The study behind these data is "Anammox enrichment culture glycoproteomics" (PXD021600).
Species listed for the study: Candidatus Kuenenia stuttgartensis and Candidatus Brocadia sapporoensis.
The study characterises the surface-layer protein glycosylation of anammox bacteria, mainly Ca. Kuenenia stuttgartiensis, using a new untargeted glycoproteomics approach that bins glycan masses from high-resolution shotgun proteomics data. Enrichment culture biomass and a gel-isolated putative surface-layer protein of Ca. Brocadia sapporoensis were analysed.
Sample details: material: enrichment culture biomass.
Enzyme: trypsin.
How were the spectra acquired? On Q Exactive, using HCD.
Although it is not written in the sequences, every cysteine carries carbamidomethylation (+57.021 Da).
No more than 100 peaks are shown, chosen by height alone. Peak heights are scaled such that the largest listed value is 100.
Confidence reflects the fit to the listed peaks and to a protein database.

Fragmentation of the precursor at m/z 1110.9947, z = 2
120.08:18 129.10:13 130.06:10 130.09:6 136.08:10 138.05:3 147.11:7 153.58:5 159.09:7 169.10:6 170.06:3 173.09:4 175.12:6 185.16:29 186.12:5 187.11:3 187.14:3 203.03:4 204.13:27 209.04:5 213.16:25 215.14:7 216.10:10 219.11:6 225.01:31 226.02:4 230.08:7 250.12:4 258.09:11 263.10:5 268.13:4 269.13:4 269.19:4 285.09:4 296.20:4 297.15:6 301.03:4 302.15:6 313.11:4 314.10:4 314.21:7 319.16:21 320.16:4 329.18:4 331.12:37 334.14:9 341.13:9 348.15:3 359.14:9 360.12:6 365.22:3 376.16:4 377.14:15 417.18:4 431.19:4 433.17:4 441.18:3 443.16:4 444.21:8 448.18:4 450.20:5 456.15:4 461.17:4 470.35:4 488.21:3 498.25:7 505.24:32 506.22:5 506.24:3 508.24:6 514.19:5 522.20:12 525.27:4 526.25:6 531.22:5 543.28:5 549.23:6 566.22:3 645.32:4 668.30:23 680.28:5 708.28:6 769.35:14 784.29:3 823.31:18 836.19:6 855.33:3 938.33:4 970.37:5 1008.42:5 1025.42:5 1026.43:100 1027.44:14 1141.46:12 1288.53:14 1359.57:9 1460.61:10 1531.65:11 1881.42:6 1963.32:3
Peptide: VLTNDFATAFDPCTYWDGK - almost certain
Modifications: only the fixed ones | Elemental formula: C101H141N23O32S | Precursor mass error: -3.8 ppm | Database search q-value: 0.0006 | Species: Kuenenia stuttgartiensis | Neutral mass: 2219.975 Da | Residues the ladder does not order: V1-L2, N4-D5, P12-C13
Peak assignments:
120.08 Imm-F
129.10 y1-18
130.09 y1-17
136.08 Imm-Y
147.11 y1
159.09 Imm-W
173.09 int. AT
185.16 a2
186.12 y2-18
187.11 y2-17
187.14 int. LT-28
204.13 y2
213.16 b2
215.14 int. LT
216.10 int. TN
219.11 int. FA
230.08 int. ND
258.09 int. PC
263.10 int. DF
296.20 b3-18
302.15 int. FAT-18
313.11 int. TND-18
314.21 b3
319.16 y3
320.16 int. FAT
329.18 int. LTN
331.12 int. TND
334.14 int. DFA
341.13 int. PCT-18
359.14 int. PCT
377.14 int. NDF
431.19 int. AFDP
444.21 int. LTND
448.18 int. NDFA
488.21 y4-17
505.24 y4
506.24 y4 M+1
522.20 int. PCTY
525.27 b5-18
526.25 b5-17
543.28 b5
566.22 int. TYWD
668.30 y5
680.28 y11^2
708.28 int. PCTYW
769.35 y6
823.31 int. PCTYWD
1008.42 y8-18
1026.43 y8
1027.44 y8 M+1
1141.46 y9
1288.53 y10
1359.57 y11
1460.61 y12
1531.65 y13